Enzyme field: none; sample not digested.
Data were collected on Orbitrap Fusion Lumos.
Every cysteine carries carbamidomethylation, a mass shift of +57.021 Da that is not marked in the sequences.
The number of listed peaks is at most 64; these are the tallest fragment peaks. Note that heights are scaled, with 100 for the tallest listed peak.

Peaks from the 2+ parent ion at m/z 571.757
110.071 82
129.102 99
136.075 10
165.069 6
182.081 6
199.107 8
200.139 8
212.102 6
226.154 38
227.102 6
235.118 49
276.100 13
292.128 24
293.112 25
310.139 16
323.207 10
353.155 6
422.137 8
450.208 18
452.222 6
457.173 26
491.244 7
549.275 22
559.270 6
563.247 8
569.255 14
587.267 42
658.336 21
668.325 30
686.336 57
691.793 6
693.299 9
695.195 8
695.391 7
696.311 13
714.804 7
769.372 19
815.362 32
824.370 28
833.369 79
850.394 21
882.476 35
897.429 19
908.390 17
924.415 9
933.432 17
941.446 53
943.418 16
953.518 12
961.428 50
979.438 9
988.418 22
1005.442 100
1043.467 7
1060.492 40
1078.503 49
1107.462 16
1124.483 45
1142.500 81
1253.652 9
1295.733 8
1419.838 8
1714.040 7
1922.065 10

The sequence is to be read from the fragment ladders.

With m/z 571.757 and charge 2+, the precursor has a neutral mass of 1141.499 Da.

y fragments, read from the C-terminus, starting with one water and one proton (19.018):
y1 182.081: +163.063 = Y
y2 310.139: +128.058 = Q
y3 457.173: +147.034 = M(+15.99)
y5 693.299: +236.126 = a gap consistent with H + V
y7 908.390: +215.091 = a gap consistent with N + T, or Q + S
y8 1005.442: +97.052 = P
Step from the final y ion to the whole peptide (MH+): 137.06 = H

Start at 1.007 (a proton) and follow the b series from the N-terminus:
b2 235.118: +234.111 = a gap consistent with A + Y, or F + S, or H + P
b4 450.208: +215.090 = a gap consistent with N + T, or Q + S
b5 587.267: +137.059 = H
b6 686.336: +99.069 = V
b7 833.369: +147.033 = M(+15.99)
b8 961.428: +128.059 = Q
From the last b ion to the whole peptide (MH+ - H2O): 163.07 = Y

The steps fix HP(215.090 Da)HVM[+15.9949]QY, where a mass stands for residues that they leave open.

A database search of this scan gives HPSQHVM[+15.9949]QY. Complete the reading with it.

The gap of 215.090 is SQ, calculated 215.091.
The peptide's calculated mass is 1141.497 Da.

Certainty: 99%
Ions assigned: 110.07 [Imm-H] | 136.08 [Imm-Y] | 182.08 [y1] | 235.12 [b2] | 276.10 [internal-M[+15.9949]Q] | 292.13 [y2-18] | 293.11 [y2-17] | 310.14 [y2] | 353.16 [internal-SQH] | 450.21 [b4] | 452.22 [internal-SQHV] | 457.17 [y3] | 549.28 [internal-PSQHV] | 559.27 [a5] | 563.25 [precursor-17^2+] | 569.26 [b5-18] | 587.27 [b5] | 658.34 [a6] | 668.33 [b6-18] | 686.34 [b6] | 693.30 [y5] | 696.31 [internal-PSQHVM[+15.9949]] | 769.37 [b7-64] | 815.36 [b7-18] | 833.37 [b7] | 897.43 [b8-64] | 908.39 [y7] | 933.43 [a8] | 941.45 [y8-64] | 943.42 [b8-18] | 961.43 [b8] | 988.42 [y8-17] | 1005.44 [y8] | 1142.50 [precursor]